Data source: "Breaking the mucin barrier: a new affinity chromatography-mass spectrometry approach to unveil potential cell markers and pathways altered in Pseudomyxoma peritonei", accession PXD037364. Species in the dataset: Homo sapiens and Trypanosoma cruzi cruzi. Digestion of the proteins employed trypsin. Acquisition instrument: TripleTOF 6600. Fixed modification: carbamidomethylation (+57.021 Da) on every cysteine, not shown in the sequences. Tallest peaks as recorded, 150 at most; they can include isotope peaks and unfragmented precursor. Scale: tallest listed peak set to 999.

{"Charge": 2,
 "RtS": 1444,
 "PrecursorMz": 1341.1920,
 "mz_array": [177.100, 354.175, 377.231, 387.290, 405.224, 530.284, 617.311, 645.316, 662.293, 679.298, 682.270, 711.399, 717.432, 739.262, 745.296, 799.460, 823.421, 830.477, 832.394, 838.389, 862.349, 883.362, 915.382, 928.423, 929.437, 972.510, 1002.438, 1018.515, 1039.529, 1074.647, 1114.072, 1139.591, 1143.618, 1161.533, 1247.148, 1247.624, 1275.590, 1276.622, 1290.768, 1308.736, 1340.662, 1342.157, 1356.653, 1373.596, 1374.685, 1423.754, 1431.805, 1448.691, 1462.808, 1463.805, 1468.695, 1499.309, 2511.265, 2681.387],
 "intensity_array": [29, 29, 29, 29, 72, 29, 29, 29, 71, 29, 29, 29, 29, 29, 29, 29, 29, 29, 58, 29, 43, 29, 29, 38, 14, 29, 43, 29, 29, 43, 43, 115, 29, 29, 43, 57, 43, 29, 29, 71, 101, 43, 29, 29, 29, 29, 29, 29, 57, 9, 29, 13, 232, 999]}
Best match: AVPHPDSQPDTIDHDLLLLQLSEK [0.90]
PTMs: none | Molecular formula: C118H189N31O40 | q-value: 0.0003 | From protein: Complement factor D (CFD, P00746) | Protein positions: 100-123 | Species: Homo sapiens | Neutral mass: 2680.369 Da | Order not fixed by the main ion series: A1-V2, P3-H4, P5-D6, S7-Q8, D10-I12, H14-L19, Q20-K24
Fragment annotation:
  377.231 a4
  405.224 b4
  617.311 b6
  679.298 internal PDTIDH
  832.394 b8
  929.437 b9
  1039.529 b19^2
  1247.148 y22-H2O^2
  1247.624 y22-NH3^2
  1308.736 y11
  1423.754 y12
  2511.265 y22
  2681.387 precursor